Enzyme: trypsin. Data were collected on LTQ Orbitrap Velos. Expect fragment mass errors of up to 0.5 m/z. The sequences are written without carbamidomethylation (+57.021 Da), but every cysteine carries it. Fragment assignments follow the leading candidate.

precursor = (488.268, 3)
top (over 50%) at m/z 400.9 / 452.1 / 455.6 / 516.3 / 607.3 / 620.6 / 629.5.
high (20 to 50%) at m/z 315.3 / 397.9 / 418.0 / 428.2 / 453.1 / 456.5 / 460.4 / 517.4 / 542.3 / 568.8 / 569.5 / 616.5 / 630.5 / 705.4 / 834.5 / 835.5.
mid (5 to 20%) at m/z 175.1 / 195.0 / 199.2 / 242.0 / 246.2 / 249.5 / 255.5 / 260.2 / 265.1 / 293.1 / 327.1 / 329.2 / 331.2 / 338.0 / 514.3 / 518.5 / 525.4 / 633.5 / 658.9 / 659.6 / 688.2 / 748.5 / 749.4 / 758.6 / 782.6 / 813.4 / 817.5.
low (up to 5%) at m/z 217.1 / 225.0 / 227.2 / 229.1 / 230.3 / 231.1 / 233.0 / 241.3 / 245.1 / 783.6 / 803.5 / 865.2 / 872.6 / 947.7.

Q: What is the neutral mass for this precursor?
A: Applying (m/z − 1.00728) × 3 yields 1461.782 Da.

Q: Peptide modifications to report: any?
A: No modification to report.

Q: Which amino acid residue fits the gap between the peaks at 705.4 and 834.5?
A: The residue mass of glutamate (E) is 129.0, which matches the gap of 129.1.

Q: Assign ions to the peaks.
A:
260.2 → y2
516.3 → y4
629.5 → y5
315.3 → y5++
329.2 → b3
428.2 → b4
542.3 → b5
705.4 → b6
834.5 → b7
418.0 → b7++
514.3 → a5
658.9 → b11++ or y11-H2O++
517.4 → y4 13C
630.5 → y5 13C

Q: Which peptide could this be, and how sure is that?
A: KAEVNYEIQQLK
Est. probability: 99%

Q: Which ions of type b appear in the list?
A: b3, b4, b5, b6 and b7.

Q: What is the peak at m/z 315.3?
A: The signal at m/z 315.3 corresponds to y5++, namely the last 5 residues (IQQLK), charge 2+.

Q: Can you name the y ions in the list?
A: y2, y4 and y5.